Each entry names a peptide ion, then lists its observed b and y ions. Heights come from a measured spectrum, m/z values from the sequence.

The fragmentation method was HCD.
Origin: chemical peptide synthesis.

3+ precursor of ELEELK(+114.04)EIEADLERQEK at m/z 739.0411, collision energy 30
m=801.4101 h=999 <y12(2+)>; m=986.9948 h=899 <y15(2+)>; m=922.4734 h=719 <y14(2+)>
m=857.9521 h=659 <y13(2+)>; m=680.3412 h=589 <y11(2+)>; m=243.1339 h=380 <b2>
m=988.5058 h=310 <y8>; m=1117.5483 h=250 <y9>; m=559.2778 h=230 <y9(2+)>
m=614.3032 h=220 <b5>; m=494.7565 h=210 <y8(2+)>; m=615.8199 h=200 <y10(2+)>
m=372.1765 h=190 <b3>; m=917.4687 h=190 <y7>; m=147.1128 h=150 <y1>
m=689.3577 h=150 <y5>; m=401.7245 h=120 <y6(2+)>; m=856.4411 h=110 <b6>
m=1230.6324 h=100 <y10>; m=1359.6750 h=90 <y11>; m=1043.5367 h=80 <y16(2+)>
m=560.3151 h=70 <y4>; m=501.2191 h=60 <b4>; m=280.6612 h=50 <y4(2+)>
m=970.4840 h=50 <b15(2+)>; m=276.1554 h=40 <y2>

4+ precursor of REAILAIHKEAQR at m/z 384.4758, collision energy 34
m=384.7092 h=999 <y6(2+)>; m=357.1881 h=819 <b3>; m=470.2722 h=440 <b4>
m=631.3522 h=340 <y5>; m=286.1510 h=260 <b2>; m=476.7698 h=250 <y8(2+)>
m=503.2572 h=250 <y4>; m=374.2146 h=180 <y3>; m=441.2512 h=140 <y7(2+)>
m=768.4111 h=130 <y6>; m=175.1190 h=120 <y1>; m=533.3118 h=120 <y9(2+)>
m=583.3562 h=50 <b5>; m=316.1797 h=40 <y5(2+)>; m=303.1775 h=30 <y2>
m=256.8086 h=20 <y6(3+)>; m=654.3933 h=20 <b6>; m=881.4952 h=20 <y7>
m=318.1823 h=10 <y8(3+)>

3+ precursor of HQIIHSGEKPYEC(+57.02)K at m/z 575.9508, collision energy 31
m=696.3021 h=999 <y5>; m=307.1435 h=749 <y2>; m=266.1248 h=529 <b2>
m=730.8638 h=460 <y12(2+)>; m=492.2929 h=420 <b4>; m=794.8931 h=420 <y13(2+)>
m=515.7751 h=410 <b9(2+)>; m=315.1795 h=380 <b5(2+)>; m=549.2502 h=380 <y9(2+)>
m=617.7797 h=330 <y10(2+)>; m=451.7276 h=280 <b8(2+)>; m=710.3544 h=280 <b12(2+)>
m=1097.4932 h=270 <y9>; m=147.1128 h=240 <y1>; m=379.2088 h=240 <b3>
m=773.4053 h=240 <b7>; m=674.3217 h=200 <y11(2+)>; m=1010.4612 h=200 <y8>
m=629.3518 h=180 <b5>; m=358.6956 h=160 <b6(2+)>; m=790.3698 h=140 <b13(2+)>
m=824.3971 h=140 <y6>; m=902.4479 h=130 <b8>; m=387.2063 h=110 <b7(2+)>
m=348.6547 h=100 <y5(2+)>; m=412.7022 h=100 <y6(2+)>; m=436.1860 h=100 <y3>
m=599.2494 h=90 <y4>; m=1030.5428 h=90 <b9>; m=716.3839 h=80 <b6>
m=953.4397 h=60 <y7>; m=505.7342 h=50 <y8(2+)>; m=645.8331 h=50 <b11(2+)>
m=1234.5521 h=50 <y10>

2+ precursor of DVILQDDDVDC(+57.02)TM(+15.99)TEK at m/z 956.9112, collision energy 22
m=793.3215 h=999 <y13(2+)>; m=328.1867 h=915 <b3>; m=1344.4930 h=768 <y11>
m=849.8635 h=589 <y14(2+)>; m=1472.5515 h=579 <y12>; m=900.3438 h=547 <y7>
m=441.2708 h=442 <b4>; m=1585.6356 h=315 <y13>; m=215.1026 h=284 <b2>
m=1229.4661 h=221 <y10>; m=736.7794 h=210 <y12(2+)>; m=785.3168 h=200 <y6>
m=1013.4786 h=189 <b9>; m=569.3293 h=168 <b5>; m=1114.4391 h=137 <y9>
m=999.4122 h=126 <y8>; m=377.2031 h=116 <y3>; m=625.2861 h=105 <y5>
m=914.4102 h=95 <b8>; m=524.2385 h=84 <y4>; m=684.3563 h=84 <b6>
m=147.1128 h=74 <y1>; m=799.3832 h=63 <b7>; m=276.1554 h=53 <y2>
m=1128.5055 h=42 <b10>; m=1766.7095 h=32 <b15>; m=1288.5361 h=21 <b11>
m=1536.6193 h=21 <b13>; m=1389.5839 h=11 <b12>; m=1637.6669 h=11 <b14>
m=1698.7197 h=11 <y14>

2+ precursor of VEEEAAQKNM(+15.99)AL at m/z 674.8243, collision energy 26
m=229.1183 h=999 <b2>; m=791.4080 h=859 <y7>; m=573.7584 h=819 <b10(2+)>
m=862.4451 h=629 <y8>; m=592.3123 h=619 <y5>; m=720.3709 h=549 <y6>
m=1120.5303 h=470 <y10>; m=358.1609 h=410 <b3>; m=991.4877 h=340 <y9>
m=487.2035 h=310 <b4>; m=558.2406 h=300 <b5>; m=609.2770 h=300 <b11(2+)>
m=500.2407 h=260 <b9(2+)>; m=629.2777 h=260 <b6>; m=203.1390 h=220 <y2>
m=757.3363 h=220 <b7>; m=560.7688 h=160 <y10(2+)>; m=999.4742 h=160 <b9>
m=1146.5095 h=150 <b10>; m=464.2173 h=130 <y4>; m=350.1744 h=90 <y3>
m=625.2901 h=80 <y11(2+)>; m=132.1019 h=70 <y1>; m=885.4312 h=70 <b8>
m=1217.5466 h=60 <b11>; m=1249.5729 h=60 <y11>; m=443.2193 h=30 <b8(2+)>
m=431.7262 h=20 <y8(2+)>; m=496.2475 h=20 <y9(2+)>

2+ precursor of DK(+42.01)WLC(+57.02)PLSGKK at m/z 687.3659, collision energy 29
m=286.1397 h=999 <b2>; m=1088.5922 h=889 <y9>; m=789.4287 h=729 <y7>
m=902.5128 h=689 <y8>; m=472.2191 h=579 <b3>; m=629.3981 h=569 <y6>
m=629.8525 h=200 <y10(2+)>; m=419.2613 h=140 <y4>; m=544.7997 h=140 <y9(2+)>
m=585.3031 h=140 <b4>; m=332.2292 h=80 <y3>; m=147.1128 h=70 <y1>
m=745.3338 h=60 <b5>; m=275.2078 h=30 <y2>; m=532.3453 h=20 <y5>
m=395.2180 h=10 <y7(2+)>

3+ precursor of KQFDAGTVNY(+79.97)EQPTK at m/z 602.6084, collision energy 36
m=345.2133 h=999 <y3>; m=959.3870 h=669 <y7>; m=748.3624 h=400 <b7>
m=845.3441 h=330 <y6>; m=647.3148 h=260 <b6>; m=147.1128 h=220 <y1>
m=519.2562 h=210 <b4>; m=248.1605 h=160 <y2>; m=590.2933 h=120 <b5>
m=473.2718 h=110 <y4>; m=847.4308 h=90 <b8>; m=1058.4554 h=80 <y8>
m=404.2292 h=60 <b3>; m=257.1608 h=50 <b2>; m=480.1971 h=50 <y7(2+)>
m=374.6848 h=40 <b7(2+)>; m=961.4738 h=40 <b9>; m=260.1317 h=20 <b4(2+)>
m=295.6503 h=20 <b5(2+)>; m=529.7313 h=10 <y8(2+)>

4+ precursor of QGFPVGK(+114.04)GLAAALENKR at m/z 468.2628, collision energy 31
m=521.8038 h=999 <y10(2+)>; m=436.7511 h=579 <y8(2+)>; m=513.2985 h=549 <y14(3+)>
m=546.2994 h=539 <y4>; m=659.3835 h=460 <y5>; m=671.3835 h=440 <y12(2+)>
m=730.4206 h=400 <y6>; m=401.2325 h=350 <y7(2+)>; m=801.4577 h=310 <y7>
m=428.9176 h=250 <y11(3+)>; m=872.4948 h=250 <y8>; m=417.2568 h=230 <y3>
m=365.7140 h=220 <y6(2+)>; m=333.1557 h=210 <b3>; m=330.1954 h=200 <y5(2+)>
m=642.8727 h=200 <y11(2+)>; m=447.9247 h=190 <y12(3+)>; m=493.2931 h=180 <y9(2+)>
m=769.4441 h=100 <y14(2+)>; m=1042.6003 h=100 <y10>; m=175.1190 h=90 <y1>
m=430.2085 h=90 <b4>; m=529.2769 h=80 <b5>; m=720.9177 h=80 <y13(2+)>
m=186.0873 h=70 <b2>; m=480.9476 h=60 <y13(3+)>; m=586.2984 h=60 <b6>
m=209.1321 h=40 <y3(2+)>; m=303.2139 h=40 <y2>; m=562.3213 h=40 <y15(3+)>
m=273.6534 h=20 <y4(2+)>; m=662.8723 h=20 <b13(2+)>; m=784.4150 h=20 <b15(2+)>
m=985.5789 h=20 <y9>